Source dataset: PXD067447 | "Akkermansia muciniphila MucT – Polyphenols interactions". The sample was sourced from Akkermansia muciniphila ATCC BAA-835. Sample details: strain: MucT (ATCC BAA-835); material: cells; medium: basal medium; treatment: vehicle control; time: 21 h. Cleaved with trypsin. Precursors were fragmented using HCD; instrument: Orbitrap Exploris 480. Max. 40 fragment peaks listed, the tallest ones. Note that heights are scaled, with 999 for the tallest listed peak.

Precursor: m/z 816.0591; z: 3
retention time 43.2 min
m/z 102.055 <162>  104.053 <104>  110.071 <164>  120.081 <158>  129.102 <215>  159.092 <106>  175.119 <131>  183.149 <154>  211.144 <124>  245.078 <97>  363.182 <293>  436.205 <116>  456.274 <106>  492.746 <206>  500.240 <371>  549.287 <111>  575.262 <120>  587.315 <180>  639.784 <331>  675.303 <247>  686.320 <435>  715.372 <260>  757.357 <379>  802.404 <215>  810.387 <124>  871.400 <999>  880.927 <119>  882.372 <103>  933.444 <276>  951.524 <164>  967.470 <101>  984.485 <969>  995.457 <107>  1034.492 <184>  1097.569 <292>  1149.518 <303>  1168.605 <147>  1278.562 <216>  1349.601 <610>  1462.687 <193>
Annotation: 175.119 y1, 363.182 y3, 500.240 y4, 686.320 y5, 757.357 y6, 871.400 y7, 436.205 y7++, 984.485 y8, 492.746 y8++, 1097.569 y9, 549.287 y9++, 1168.605 y10, 456.274 b3, 587.315 b4, 715.372 b5, 802.404 b6, 933.444 b7, 1034.492 b8, 1149.518 b9, 575.262 b9++, 1278.562 b10, 639.784 b10++, 1349.601 b11, 675.303 b11++, 1462.687 b12, 880.927 b15++, 810.387 precursor-NH3+++, 245.078 internal DE, 102.055 immonium E, 104.053 immonium M, 110.071 immonium H, 159.092 immonium W
ID: RLWMQSMTDEAILNAWHGMR
Reliability: 99%
Alternatives: none close
Formula: C106H164N32O29S3
Error: +2.1 ppm
Share of listed intensity explained: 88%
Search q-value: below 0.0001
Protein match: DNA topoisomerase (Amuc_0898, B2UQJ6)
Residues: 135-154
Observed mass: 2445.155 Da
Residues the ladder does not order: R1-W3, G18-M19